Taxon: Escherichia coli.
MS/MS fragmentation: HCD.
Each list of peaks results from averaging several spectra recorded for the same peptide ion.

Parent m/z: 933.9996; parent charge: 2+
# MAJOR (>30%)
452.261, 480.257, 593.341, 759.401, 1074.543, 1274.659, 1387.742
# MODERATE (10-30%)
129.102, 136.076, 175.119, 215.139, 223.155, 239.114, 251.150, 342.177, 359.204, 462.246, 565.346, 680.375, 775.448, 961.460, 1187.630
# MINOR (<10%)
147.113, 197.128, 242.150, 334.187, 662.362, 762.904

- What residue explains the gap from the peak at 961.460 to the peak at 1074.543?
  That is a gap of 113.083, so it matches leucine or isoleucine (L/I) (residue mass 113.084).

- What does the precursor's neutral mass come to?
  Multiplying (m/z − 1.00728) by 2 gives a neutral mass of 1865.985 Da.

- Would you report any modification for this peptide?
  No, none.

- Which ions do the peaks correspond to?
  175.12 y1 | 197.13 internal-LT-H2O | 215.14 internal-LT | 223.16 internal-HI-CO | 239.11 internal-TH | 242.15 b3 | 251.15 internal-HI | 342.18 y3-NH3 | 359.20 y3 | 452.26 a5 | 462.25 b5-H2O | 480.26 b5 | 565.35 a6 | 593.34 b6 | 662.36 b7-H2O | 680.38 b7 | 759.40 y7 | 762.90 y14++ | 775.45 b8-H2O | 961.46 y9 | 1074.54 y10 | 1187.63 y11 | 1274.66 y12 | 1387.74 y13

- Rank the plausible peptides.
  - AGLTHISILSDALSEPSR, 0.99

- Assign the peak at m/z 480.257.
  For m/z 480.257, the assignment is b5: the first 5 residues (AGLTH), charge 1+.

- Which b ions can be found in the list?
  b3, b5, b6 and b7.